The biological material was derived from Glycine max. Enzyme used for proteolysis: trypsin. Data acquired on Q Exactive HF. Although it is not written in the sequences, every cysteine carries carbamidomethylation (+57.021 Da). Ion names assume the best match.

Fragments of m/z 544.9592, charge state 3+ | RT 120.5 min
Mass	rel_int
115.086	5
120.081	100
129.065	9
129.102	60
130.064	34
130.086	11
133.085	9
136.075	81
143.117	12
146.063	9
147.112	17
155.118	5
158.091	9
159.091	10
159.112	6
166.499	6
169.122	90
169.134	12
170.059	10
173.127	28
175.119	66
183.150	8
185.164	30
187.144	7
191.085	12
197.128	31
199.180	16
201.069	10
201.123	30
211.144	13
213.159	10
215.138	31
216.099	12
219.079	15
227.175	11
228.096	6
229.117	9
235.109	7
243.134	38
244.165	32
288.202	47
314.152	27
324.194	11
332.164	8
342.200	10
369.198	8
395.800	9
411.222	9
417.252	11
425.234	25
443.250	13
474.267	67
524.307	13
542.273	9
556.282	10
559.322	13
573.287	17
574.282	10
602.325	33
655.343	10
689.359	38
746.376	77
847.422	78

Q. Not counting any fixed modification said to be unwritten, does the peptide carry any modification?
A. No, none to report.

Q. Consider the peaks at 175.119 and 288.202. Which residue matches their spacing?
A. Gap: 113.083 | Match: leucine or isoleucine (L/I) | Residue mass: 113.084

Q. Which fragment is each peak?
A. 175.119 y1 | 288.202 y2 | 474.267 y4 | 602.325 y5 | 689.359 y6 | 746.376 y7 | 847.422 y8 | 219.079 b2 | 332.164 b3 | 158.091 y1-NH3 | 201.069 b2-H2O | 314.152 b3-H2O | 556.282 b5-H2O | 655.343 b6-H2O | 191.085 a2 | 324.194 internal IEV-H2O | 342.200 internal IEV | 443.250 internal SIIE

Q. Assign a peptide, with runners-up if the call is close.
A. MSIIEVLTGSQGEIR
Probability: 0.99

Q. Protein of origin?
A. Peroxidase (LOC106796332, A0A0R4J5E9), residues 314 to 328.

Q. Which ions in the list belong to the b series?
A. b2 and b3.

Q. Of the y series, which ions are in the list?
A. y1, y2, y4, y5, y6, y7 and y8.